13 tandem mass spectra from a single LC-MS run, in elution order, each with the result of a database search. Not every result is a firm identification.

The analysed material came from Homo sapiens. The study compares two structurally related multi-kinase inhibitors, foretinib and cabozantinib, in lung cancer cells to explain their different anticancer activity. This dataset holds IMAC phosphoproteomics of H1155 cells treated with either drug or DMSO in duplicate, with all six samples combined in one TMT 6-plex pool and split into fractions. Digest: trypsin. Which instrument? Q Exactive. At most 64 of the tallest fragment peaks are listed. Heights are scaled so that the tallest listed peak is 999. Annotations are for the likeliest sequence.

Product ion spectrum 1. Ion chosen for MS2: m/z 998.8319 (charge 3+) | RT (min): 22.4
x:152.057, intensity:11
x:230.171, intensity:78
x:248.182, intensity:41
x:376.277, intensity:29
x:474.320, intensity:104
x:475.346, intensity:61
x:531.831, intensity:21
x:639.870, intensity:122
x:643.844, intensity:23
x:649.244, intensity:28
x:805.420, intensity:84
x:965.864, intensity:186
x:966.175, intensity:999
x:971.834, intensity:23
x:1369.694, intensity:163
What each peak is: y1 +K(tmt) at 376.277, y2 +V at 475.346, y4++ +K(tmt)D at 474.320, y5++ +D at 531.831, y7++ +SE at 639.870, y10++ +SED at 805.420, b8-H3PO4++ at 643.844, whole tag at 230.171
Candidate: (tmt)-SGK(tmt)NS(ph)QEDSEDSEDK(tmt)DVK(tmt) at M+1
Chance of being right: 50%
Other candidates: (tmt)-S(ph)GK(tmt)NSQEDSEDSEDK(tmt)DVK(tmt) at M+1, probability 35%

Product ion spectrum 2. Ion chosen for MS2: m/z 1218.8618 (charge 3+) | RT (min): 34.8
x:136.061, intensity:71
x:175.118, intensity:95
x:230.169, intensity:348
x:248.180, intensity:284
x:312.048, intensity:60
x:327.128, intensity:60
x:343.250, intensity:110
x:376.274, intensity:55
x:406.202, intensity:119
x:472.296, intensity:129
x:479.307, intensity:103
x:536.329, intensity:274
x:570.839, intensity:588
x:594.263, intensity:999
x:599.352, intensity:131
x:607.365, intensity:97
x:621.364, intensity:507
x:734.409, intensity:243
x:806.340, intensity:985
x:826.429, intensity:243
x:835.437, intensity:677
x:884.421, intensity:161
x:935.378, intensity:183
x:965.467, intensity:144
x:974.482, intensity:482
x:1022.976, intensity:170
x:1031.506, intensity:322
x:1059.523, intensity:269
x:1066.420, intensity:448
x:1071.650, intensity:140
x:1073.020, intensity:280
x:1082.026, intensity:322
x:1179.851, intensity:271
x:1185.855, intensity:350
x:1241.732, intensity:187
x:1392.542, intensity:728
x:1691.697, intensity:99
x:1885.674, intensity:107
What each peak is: y1 +R at 175.118, y4 +GSS at 406.202, y6 +GM at 594.263, y8 +PD at 806.340, y9 +E at 935.378, y10 +M at 1066.420, y13 +PND at 1392.542, b1 +(tmt)-L at 343.250, b2 +E at 472.296, b4++ +K(tmt)Q at 479.307, b5 +N at 1071.650, b5++ at 536.329, b11++ at 884.421, b6-H3PO4++ at 570.839, b7-H3PO4++ at 621.364, b9-H3PO4++ at 734.409, b11-H3PO4++ at 835.437, b13-H3PO4++ at 974.482, b14-H3PO4++ at 1031.506, b15-H3PO4++ at 1082.026, PND internal at 327.128, whole tag at 230.169
Candidate: (tmt)-LEK(tmt)QNS(ph)TPESDYDNTPNDMEPDGMGSSR at M+2
Chance of being right: 75%
Other candidates: (tmt)-LEK(tmt)QNST(ph)PESDYDNTPNDMEPDGMGSSR at M+2, probability 20%

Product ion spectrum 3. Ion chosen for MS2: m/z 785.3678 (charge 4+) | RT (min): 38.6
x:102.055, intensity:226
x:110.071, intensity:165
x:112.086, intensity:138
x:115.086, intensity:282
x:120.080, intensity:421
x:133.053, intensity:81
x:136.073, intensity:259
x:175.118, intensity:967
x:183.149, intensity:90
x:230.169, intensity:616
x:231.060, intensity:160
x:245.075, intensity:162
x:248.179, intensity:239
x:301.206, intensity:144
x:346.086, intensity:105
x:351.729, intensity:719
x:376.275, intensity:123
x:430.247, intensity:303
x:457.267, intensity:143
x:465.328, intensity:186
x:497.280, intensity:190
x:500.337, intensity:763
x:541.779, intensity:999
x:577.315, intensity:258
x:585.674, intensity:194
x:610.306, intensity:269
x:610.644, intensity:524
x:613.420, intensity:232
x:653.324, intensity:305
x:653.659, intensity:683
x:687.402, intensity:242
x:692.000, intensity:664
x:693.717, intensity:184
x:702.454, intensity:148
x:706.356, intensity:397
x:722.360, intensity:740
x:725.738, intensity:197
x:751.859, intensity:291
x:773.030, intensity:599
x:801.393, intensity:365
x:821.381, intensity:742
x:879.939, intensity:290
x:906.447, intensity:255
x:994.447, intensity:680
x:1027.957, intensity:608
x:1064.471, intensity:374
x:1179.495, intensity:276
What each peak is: y1 +R at 175.118, y6 at 722.360, y9++ +GFR at 541.779, y12++ +QYE at 751.859, y13++ +V at 801.393, y15+++ +AR at 610.306, y16+++ +E at 653.324, b1 +(tmt)-A at 301.206, b2 +E at 430.247, b3 +F at 577.315, b4 +E at 706.356, b5 +D at 821.381, b7 +QD at 1064.471, b8 +D at 1179.495, b15++ at 1027.957, y15-NH3++ at 906.447, DD internal at 231.060, ED internal at 245.075, E immonium at 102.055, R-NH3 immonium at 112.086, F immonium at 120.080, Y immonium at 136.073, whole tag at 230.169, y15+++ isotope at 610.644, y16+++ isotope at 653.659
Candidate: (tmt)-AEFEDQDDEARVQYEGFRPGMYVR at M+2
Chance of being right: 98%
Other candidates: none

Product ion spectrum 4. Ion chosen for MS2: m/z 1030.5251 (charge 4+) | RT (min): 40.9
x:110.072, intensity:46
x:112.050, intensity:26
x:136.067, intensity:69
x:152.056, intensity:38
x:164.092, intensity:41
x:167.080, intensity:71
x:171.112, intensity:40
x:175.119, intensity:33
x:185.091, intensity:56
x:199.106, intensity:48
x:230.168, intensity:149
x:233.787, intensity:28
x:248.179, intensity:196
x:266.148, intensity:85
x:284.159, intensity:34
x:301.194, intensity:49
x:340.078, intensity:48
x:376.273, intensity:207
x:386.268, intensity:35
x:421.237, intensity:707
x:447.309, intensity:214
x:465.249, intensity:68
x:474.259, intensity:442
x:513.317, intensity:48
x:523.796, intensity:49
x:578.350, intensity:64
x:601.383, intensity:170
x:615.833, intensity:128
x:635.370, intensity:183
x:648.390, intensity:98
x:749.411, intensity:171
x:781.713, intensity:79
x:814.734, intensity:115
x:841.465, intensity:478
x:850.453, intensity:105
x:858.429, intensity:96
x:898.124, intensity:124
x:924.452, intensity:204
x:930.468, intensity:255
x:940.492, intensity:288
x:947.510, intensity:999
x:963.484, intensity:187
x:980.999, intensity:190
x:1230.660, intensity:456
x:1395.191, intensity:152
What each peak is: y1 +K(tmt) at 376.273, y2 +A at 447.309, y3 +M at 578.350, y4 +G at 635.370, y5 +N at 749.411, y6 +T at 850.453, y7 +P at 947.510, y7++ at 474.259, y8++ +V at 523.796, y10 +PS at 1230.660, y10++ at 615.833, b1 +(tmt)-R at 386.268, b6 at 841.465, b6++ at 421.237, b8++ +PK(tmt) at 648.390, b20+++ at 858.429, b23+++ +SEV at 963.484, y7-H2O++ at 465.249, b14-H3PO4++ at 940.492, PS-H2O internal at 167.080, PT-CO internal at 171.112, PS internal at 185.091, PT internal at 199.106, VPS-H2O internal at 266.148, VPS internal at 284.159, whole tag at 230.168
Candidate: (tmt)-RVSGPDPK(tmt)PGSNC(cam)S(ph)PAQSVLSEVPSVPTNGMAK(tmt) at M+1
Chance of being right: 70%
Other candidates: (tmt)-RVSGPDPK(tmt)PGS(ph)NC(cam)SPAQSVLSEVPSVPTNGMAK(tmt) at M+1, probability 10%; anything else, probability 20%

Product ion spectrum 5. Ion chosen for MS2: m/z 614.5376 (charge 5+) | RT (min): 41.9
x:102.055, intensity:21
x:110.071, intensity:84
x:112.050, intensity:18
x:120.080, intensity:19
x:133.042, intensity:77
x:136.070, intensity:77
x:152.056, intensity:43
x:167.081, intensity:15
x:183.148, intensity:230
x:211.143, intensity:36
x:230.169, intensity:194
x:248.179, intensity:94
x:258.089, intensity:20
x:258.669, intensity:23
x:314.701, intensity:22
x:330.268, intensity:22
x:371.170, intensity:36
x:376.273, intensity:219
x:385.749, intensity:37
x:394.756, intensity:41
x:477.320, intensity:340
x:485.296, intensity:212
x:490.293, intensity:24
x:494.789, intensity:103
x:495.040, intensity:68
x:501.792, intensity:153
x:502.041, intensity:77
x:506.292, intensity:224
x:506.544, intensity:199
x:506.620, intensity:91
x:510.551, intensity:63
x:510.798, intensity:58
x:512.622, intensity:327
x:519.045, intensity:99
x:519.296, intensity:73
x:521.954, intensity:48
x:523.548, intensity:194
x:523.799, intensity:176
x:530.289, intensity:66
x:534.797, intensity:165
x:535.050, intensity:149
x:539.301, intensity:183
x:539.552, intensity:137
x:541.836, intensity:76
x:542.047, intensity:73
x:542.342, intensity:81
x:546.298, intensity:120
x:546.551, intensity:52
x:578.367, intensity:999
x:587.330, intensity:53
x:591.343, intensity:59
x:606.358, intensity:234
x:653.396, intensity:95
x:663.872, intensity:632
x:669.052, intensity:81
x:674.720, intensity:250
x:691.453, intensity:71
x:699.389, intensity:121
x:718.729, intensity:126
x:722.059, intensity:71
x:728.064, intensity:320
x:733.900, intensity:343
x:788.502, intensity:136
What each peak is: y1 +K(tmt) at 376.273, y2 +T at 477.320, y3 +T at 578.367, y4 +I at 691.453, y5 +P at 788.502, y5++ at 394.756, y7++ +K(tmt)C(cam) at 653.396, b3++ +(tmt)-LRE at 314.701, b6++ +VIE at 485.296, b7++ +I at 541.836, b8++ +E at 606.358, b9++ +D at 663.872, b10++ +A at 699.389, y5-H2O++ at 385.749, b11-H3PO4++ at 733.900, PI-CO internal at 183.148, PI internal at 211.143, C(cam)P internal at 258.089, C(cam)PI internal at 371.170, E immonium at 102.055, C(cam) immonium at 133.042, whole tag at 230.169, b7++ isotope at 542.342
Candidate: (tmt)-LREVIEIEDAS(ph)PTK(tmt)C(cam)PITTK(tmt) at M+1
Chance of being right: 95%
Other candidates: none

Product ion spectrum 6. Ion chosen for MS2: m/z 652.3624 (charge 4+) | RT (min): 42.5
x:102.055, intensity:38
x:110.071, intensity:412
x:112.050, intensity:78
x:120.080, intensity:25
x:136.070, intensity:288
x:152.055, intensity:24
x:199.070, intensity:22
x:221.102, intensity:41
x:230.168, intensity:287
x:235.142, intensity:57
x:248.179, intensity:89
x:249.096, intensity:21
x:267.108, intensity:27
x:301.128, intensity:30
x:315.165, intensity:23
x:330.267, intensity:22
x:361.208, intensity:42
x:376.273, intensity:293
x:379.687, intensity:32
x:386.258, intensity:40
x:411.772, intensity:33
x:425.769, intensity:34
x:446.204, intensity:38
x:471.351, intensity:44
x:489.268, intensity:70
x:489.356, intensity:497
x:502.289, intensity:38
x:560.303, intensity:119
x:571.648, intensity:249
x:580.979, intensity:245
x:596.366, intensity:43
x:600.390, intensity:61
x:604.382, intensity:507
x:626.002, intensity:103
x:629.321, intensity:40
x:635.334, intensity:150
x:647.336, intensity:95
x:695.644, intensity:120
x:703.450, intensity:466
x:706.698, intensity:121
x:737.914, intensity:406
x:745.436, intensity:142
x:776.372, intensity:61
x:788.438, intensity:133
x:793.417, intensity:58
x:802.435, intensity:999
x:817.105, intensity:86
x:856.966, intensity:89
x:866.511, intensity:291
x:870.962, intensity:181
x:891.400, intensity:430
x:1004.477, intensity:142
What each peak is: y1 +K(tmt) at 376.273, y2 +L at 489.356, y3 +D at 604.382, y4 +V at 703.450, y5 +Y at 866.511, y6++ +H at 502.289, y8++ +K(tmt)E at 745.436, b1 +(tmt)-M at 361.208, b2 +Q at 489.268, b3 +A at 560.303, b4 +S at 647.336, b5 +E at 776.372, b6 +D at 891.400, b7 +L at 1004.477, b9++ +LK(tmt) at 737.914, b10++ +E at 802.435, b11++ +H at 870.962, b11+++ at 580.979, b12+++ +Y at 635.334, b14+++ +VD at 706.698, b4-H2O at 629.321, EH-H2O internal at 249.096, EH internal at 267.108, HY internal at 301.128, LK(tmt)E internal at 600.390, E immonium at 102.055, H immonium at 110.071, whole tag at 230.168
Candidate: (tmt)-MQASEDLLK(tmt)EHYVDLK(tmt)
Chance of being right: 99%
Other candidates: none

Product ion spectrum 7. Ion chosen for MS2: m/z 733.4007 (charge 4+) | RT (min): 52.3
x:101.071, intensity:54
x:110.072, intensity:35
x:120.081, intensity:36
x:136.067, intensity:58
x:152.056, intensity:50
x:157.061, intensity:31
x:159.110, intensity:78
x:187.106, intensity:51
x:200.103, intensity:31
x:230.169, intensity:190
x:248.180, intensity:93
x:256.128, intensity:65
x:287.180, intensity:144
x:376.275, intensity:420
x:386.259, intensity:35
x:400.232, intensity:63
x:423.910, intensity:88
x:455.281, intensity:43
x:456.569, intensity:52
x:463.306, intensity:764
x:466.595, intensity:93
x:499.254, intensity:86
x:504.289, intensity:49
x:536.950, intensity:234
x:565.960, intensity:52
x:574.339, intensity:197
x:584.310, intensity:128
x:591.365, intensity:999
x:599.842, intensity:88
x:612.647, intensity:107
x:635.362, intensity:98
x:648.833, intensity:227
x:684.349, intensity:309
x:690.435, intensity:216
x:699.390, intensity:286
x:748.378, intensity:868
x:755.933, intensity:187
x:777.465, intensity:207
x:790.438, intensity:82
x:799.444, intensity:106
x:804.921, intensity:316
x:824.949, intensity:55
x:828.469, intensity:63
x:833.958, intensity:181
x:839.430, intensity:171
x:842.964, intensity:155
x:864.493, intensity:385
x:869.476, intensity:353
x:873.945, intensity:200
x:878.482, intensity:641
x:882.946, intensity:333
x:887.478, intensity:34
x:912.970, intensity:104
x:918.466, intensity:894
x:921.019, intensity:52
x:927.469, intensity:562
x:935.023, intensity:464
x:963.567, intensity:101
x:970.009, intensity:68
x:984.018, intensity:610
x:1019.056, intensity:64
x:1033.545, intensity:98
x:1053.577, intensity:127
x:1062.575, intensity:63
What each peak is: y1 +K(tmt) at 376.275, y2 +S at 463.306, y3 +Q at 591.365, y4 +V at 690.435, y5 +S at 777.465, y6 +S at 864.493, y7 +V at 963.567, b2 +(tmt)-GV at 386.259, b6++ at 584.310, b7++ +E at 648.833, b8++ +A at 684.349, b9++ +Q at 748.378, b10++ +I at 804.921, b13++ +SSA at 927.469, b14++ +I at 984.018, b15++ +V at 1033.545, y3-H2O++ at 287.180, b3-H3PO4 at 455.281, b7-H3PO4++ at 599.842, b8-H3PO4++ at 635.362, b9-H3PO4++ at 699.390, b10-H3PO4++ at 755.933, b11-H3PO4++ at 799.444, b11-H2O++ at 839.430, b12-H3PO4++ at 842.964, b12-H2O++ at 882.946, b13-H3PO4++ at 878.482, b13-H2O++ at 918.466, b14-H3PO4++ at 935.023, VS internal at 187.106, AQ internal at 200.103, Q immonium at 101.071, whole tag at 230.169
Candidate: (tmt)-GVS(ph)QEK(tmt)EAQISSAIVSSVQSK(tmt) at M+1
Chance of being right: 99%
Other candidates: none

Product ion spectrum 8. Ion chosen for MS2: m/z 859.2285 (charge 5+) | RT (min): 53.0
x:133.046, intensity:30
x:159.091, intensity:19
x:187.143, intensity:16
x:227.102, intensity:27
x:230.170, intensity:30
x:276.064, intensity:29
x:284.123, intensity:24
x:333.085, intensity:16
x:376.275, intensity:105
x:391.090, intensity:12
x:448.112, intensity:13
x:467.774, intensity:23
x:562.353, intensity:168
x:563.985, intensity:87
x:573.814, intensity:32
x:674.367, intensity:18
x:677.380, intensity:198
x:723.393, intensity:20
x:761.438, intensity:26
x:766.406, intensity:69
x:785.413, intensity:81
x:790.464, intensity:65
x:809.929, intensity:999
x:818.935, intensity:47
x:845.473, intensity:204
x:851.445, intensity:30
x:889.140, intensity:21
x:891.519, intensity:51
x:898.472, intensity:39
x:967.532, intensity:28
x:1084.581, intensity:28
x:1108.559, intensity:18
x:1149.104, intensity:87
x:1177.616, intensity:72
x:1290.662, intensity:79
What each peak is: y1 +K(tmt) at 376.275, y2 +W at 562.353, y3 +D at 677.380, y4 +I at 790.464, y5 +T at 891.519, y7 +GC(cam) at 1108.559, b4++ at 467.774, b6++ +PD at 573.814, b9++ +K(tmt)AD at 845.473, b9+++ at 563.985, b11++ +PF at 967.532, b12+++ +S at 674.367, b13++ +F at 1084.581, b13+++ at 723.393, b14++ +E at 1149.104, b14+++ at 766.406, b15++ +G at 1177.616, b15+++ at 785.413, b17++ +PE at 1290.662, b18+++ +I at 898.472, EP internal at 227.102, DC(cam) internal at 276.064, ADP internal at 284.123, C(cam)DG internal at 333.085, DC(cam)D internal at 391.090, DC(cam)DG internal at 448.112, W immonium at 159.091, whole tag at 230.170
Candidate: (tmt)-MK(tmt)SEPDK(tmt)ADPFSFEGPEIVDC(cam)DGC(cam)TIDWK(tmt) at M+2
Chance of being right: 99%
Other candidates: none

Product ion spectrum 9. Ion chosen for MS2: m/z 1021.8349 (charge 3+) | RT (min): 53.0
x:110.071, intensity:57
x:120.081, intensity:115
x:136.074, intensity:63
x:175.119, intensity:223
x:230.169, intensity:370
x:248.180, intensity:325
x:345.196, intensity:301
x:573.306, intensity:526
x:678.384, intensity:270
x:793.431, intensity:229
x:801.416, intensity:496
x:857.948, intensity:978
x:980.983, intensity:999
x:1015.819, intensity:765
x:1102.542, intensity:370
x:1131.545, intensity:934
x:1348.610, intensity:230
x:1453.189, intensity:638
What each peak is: y1 +R at 175.119, y8++ at 678.384, y10++ +TE at 793.431, y11++ +E at 857.948, y13++ +MD at 980.983, y16++ +SVD at 1131.545, b1 +(tmt)-D at 345.196, b3 +ID at 573.306, b5 +LD at 801.416, b8 +SVD at 1102.542, b10 +MD at 1348.610, prec-NH3+++ at 1015.819, F immonium at 120.081, Y immonium at 136.074, whole tag at 230.169
Candidate: (tmt)-DIDLDSVDMDETEREVEYFK(tmt)R at M+1
Chance of being right: 90%
Other candidates: none

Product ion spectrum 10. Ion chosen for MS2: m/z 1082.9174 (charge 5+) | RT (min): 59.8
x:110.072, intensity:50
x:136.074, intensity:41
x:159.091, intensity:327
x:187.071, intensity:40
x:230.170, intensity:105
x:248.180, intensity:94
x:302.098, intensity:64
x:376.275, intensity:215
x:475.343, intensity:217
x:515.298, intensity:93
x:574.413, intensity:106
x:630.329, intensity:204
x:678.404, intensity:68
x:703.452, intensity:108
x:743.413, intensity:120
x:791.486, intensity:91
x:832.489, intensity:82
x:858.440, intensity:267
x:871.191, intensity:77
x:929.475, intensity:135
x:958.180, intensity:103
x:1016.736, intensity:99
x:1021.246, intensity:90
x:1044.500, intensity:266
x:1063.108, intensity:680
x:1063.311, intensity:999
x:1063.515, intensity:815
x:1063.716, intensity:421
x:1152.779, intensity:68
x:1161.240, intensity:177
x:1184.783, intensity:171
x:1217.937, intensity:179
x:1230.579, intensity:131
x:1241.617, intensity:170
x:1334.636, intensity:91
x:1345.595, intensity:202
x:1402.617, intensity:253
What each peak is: y1 +K(tmt) at 376.275, y2 +V at 475.343, y3 +V at 574.413, y4 +E at 703.452, y5 +E at 832.489, y9 at 1334.636, b3 +(tmt)-GLD at 515.298, b4 +D at 630.329, b5 +L at 743.413, b6 +D at 858.440, b7 +A at 929.475, b8 +D at 1044.500, b10 +AD at 1230.579, b11 +D at 1345.595, b12 +G at 1402.617, DAD internal at 302.098, H immonium at 110.072, Y immonium at 136.074, W immonium at 159.091, whole tag at 230.170
Candidate: (tmt)-GLDDLDADADDGWAGLHEEVDYS(ph)EK(tmt)LK(tmt)FSDDEEEEEVVK(tmt) at M+2
Chance of being right: 40%
Other candidates: (tmt)-GLDDLDADADDGWAGLHEEVDYSEK(tmt)LK(tmt)FS(ph)DDEEEEEVVK(tmt) at M+2, probability 30%; (tmt)-GLDDLDADADDGWAGLHEEVDY(ph)SEK(tmt)LK(tmt)FSDDEEEEEVVK(tmt) at M+2, probability 20%

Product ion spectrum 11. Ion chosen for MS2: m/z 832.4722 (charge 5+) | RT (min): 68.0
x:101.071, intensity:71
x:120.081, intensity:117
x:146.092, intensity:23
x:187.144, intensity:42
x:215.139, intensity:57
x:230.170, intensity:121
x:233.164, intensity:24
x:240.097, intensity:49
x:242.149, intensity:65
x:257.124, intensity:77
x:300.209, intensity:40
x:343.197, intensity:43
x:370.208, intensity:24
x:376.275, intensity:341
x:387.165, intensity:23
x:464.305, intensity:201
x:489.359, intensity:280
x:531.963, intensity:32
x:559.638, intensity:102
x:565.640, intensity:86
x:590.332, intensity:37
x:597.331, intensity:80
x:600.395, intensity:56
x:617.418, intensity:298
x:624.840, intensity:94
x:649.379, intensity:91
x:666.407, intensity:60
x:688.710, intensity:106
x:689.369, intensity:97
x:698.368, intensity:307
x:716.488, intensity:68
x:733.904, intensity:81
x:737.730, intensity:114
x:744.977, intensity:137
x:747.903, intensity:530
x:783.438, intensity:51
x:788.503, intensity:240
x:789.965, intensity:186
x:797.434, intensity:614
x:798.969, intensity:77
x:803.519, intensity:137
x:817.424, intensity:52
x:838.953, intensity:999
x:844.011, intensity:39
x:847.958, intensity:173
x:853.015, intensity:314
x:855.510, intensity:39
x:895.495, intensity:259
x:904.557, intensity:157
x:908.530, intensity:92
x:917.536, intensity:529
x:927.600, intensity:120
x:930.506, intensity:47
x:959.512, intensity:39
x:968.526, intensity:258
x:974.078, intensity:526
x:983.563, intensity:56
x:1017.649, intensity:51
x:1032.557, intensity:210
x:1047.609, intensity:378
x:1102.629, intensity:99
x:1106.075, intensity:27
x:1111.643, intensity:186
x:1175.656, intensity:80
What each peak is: y1 +K(tmt) at 376.275, y2 +I at 489.359, y3 +Q at 617.418, y4 +V at 716.488, y5 +S at 803.519, y6 +T at 904.557, y7 +L at 1017.649, y9++ +NK(tmt) at 744.977, y10++ +S at 788.503, y11++ +E at 853.015, y12++ +E at 917.536, y13++ +L at 974.078, y14++ +F at 1047.609, y15++ +Q at 1111.643, b7++ at 590.332, b9++ +SE at 698.368, b10++ +V at 747.903, b11++ +V at 797.434, b12++ +T at 847.958, b14++ +LQ at 968.526, b15++ +Q at 1032.557, y3-NH3 at 600.395, y11-H2O++ at 844.011, y12-H2O++ at 908.530, y15-H2O++ at 1102.629, b5-H3PO4 at 927.600, b5-H3PO4++ at 464.305, b8-H2O++ at 624.840, b9-H3PO4++ at 649.379, b9-H2O++ at 689.369, b12-H3PO4++ at 798.969, b12-H2O++ at 838.953, b13-H2O++ at 895.495, b15-H3PO4++ at 983.563, TL-CO internal at 187.144, TL internal at 215.139, LQ internal at 242.149, QQ internal at 257.124, TLQ internal at 343.197, LQQ internal at 370.208, Q immonium at 101.071, F immonium at 120.081, whole tag at 230.170
Candidate: (tmt)-IK(tmt)TGS(ph)PGSEVVTLQQFLEESNK(tmt)LTSVQIK(tmt) at M+1
Chance of being right: 90%
Other candidates: (tmt)-IK(tmt)T(ph)GSPGSEVVTLQQFLEESNK(tmt)LTSVQIK(tmt) at M+1, probability 5%

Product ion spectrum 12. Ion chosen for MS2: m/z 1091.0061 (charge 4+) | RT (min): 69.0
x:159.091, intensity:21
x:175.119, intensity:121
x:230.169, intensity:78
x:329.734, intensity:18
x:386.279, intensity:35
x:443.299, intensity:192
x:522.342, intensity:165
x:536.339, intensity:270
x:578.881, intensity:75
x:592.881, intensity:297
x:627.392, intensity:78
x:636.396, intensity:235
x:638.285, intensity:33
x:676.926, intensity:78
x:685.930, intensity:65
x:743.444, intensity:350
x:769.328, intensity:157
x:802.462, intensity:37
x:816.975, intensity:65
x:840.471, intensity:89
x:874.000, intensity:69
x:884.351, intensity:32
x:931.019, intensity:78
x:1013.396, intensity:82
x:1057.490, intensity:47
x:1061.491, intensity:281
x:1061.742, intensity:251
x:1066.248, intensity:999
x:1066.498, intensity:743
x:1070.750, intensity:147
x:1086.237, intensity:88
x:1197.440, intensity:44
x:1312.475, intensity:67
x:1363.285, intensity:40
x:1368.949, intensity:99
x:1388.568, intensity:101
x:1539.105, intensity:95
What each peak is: y1 +R at 175.119, y5 at 638.285, y6 +M at 769.328, y7 +D at 884.351, y8 +E at 1013.396, b2++ +(tmt)-AK(tmt) at 329.734, b3++ +L at 386.279, b4++ +N at 443.299, b5++ +W at 536.339, b6++ +L at 592.881, b7++ +S at 636.396, b8++ +V at 685.930, b9++ +D at 743.444, b10++ +F at 816.975, b11++ +N at 874.000, b12++ +N at 931.019, b15+++ +WK(tmt)D at 840.471, y10-H3PO4 at 1197.440, y11-H3PO4 at 1312.475, y20-H3PO4++ at 1388.568, b7-H2O++ at 627.392, b8-H2O++ at 676.926, prec-NH3++++ at 1086.237, W immonium at 159.091, whole tag at 230.169
Candidate: (tmt)-AK(tmt)LNWLSVDFNNWK(tmt)DWEDDS(ph)DEDMSNFDR at M+2
Chance of being right: 98%
Other candidates: none

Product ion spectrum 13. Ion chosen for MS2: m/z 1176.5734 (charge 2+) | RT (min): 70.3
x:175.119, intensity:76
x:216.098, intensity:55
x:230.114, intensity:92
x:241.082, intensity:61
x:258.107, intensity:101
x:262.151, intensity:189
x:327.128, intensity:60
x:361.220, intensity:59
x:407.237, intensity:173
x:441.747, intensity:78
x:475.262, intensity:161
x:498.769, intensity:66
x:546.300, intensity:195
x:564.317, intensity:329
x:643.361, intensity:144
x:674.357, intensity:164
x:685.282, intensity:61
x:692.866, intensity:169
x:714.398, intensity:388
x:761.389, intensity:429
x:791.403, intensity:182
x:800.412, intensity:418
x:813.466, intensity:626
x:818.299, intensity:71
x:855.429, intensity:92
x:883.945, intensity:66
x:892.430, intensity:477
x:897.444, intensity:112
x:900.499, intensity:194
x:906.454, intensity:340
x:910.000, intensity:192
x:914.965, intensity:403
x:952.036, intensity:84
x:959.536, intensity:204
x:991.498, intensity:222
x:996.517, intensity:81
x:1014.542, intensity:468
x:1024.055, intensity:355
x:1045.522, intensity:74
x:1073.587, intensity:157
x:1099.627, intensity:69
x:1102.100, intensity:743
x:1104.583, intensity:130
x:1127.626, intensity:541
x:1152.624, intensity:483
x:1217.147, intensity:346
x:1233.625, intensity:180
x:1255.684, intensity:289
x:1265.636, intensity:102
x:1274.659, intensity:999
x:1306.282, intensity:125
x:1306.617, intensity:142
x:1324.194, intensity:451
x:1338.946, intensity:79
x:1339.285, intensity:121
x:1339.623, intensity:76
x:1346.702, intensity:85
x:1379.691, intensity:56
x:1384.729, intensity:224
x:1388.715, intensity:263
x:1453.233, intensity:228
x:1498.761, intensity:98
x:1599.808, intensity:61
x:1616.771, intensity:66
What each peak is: b4 at 643.361, b5 +A at 714.398, b6 +V at 813.466, b7 +S at 900.499, b8 +N at 1014.542, b9 +I at 1127.626, b10 +Q at 1255.684, b11 +E at 1384.729, b12 +N at 1498.761, b13 +T at 1599.808, a9 at 1099.627, GEA internal at 258.107
Candidate: (tmt)-VQGEAVSNIQENTQT(ph)PTVQ
Chance of being right: 70%
Other candidates: (tmt)-VQGEAVSNIQENTQTPT(ph)VQ, probability 30%